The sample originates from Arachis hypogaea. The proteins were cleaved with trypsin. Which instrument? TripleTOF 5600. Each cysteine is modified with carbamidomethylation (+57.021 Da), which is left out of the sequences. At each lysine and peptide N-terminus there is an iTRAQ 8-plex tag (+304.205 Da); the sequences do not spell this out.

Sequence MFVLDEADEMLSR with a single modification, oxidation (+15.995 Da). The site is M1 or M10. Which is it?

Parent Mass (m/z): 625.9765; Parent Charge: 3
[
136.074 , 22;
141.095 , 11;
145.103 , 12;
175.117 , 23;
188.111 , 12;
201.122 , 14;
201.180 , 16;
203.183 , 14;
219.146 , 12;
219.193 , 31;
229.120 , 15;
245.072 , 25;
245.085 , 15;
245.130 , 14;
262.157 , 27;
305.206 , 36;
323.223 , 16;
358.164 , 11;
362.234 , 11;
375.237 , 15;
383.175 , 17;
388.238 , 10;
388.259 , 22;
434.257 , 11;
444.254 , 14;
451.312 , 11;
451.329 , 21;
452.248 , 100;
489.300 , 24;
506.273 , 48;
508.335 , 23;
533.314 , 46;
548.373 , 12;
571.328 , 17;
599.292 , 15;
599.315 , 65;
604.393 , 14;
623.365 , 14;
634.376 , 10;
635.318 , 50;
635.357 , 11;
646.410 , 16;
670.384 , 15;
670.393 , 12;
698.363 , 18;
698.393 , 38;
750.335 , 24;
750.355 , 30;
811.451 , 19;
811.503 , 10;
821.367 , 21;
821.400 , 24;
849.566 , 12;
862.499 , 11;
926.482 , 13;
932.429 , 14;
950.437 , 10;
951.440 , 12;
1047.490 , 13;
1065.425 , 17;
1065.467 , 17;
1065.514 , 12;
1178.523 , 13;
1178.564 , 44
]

Localization to M1 is in line with b1 at 452.248, b2 at 599.315 and y5 at 635.318; localization to M10 is not. The position is M1, as in M[+15.9949]FVLDEADEMLSR.

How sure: confident, 99%
Interpreted peaks: 175.117 = y1, 245.130 = y4-NH3 2+, 358.164 = LDE internal, 375.237 = y3, 452.248 = b1, 506.273 = y4, 571.328 = a2, 599.315 = b2, 635.318 = y5, 670.393 = a3, 698.393 = b3, 750.355 = y6, 821.367 = y7, 862.499 = b5-CH4SO, 926.482 = b5, 932.429 = y8-H2O, 950.437 = y8, 1065.467 = y9, 1178.523 = y10